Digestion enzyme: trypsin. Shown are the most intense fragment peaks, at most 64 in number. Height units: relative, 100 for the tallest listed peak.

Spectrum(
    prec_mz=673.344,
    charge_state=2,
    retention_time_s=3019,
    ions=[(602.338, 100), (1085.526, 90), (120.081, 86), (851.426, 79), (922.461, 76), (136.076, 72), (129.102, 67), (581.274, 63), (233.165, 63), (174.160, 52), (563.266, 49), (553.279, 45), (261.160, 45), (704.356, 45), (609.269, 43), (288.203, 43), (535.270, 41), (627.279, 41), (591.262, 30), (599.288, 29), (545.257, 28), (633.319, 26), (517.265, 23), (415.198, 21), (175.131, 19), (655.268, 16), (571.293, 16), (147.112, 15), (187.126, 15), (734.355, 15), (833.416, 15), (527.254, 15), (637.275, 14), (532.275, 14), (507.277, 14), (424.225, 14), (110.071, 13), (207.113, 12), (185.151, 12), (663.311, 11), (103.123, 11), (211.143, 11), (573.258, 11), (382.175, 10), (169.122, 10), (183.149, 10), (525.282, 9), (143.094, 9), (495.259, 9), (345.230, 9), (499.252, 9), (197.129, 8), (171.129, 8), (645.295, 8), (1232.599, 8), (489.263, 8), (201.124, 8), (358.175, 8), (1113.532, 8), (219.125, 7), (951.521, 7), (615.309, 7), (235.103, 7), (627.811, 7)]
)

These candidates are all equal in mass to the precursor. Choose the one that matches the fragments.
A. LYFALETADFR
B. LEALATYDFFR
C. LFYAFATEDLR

C

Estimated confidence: 0.99
Annotation: 288.203 y2; 532.275 y4; 633.319 y5; 704.356 y6; 851.426 y7; 922.461 y8; 1085.526 y9; 1232.599 y10; 261.160 b2; 424.225 b3; 495.259 b4; 615.309 y5-H2O; 833.416 y7-H2O; 233.165 a2; 382.175 internal FYA; 120.081 F immonium; 136.076 Y immonium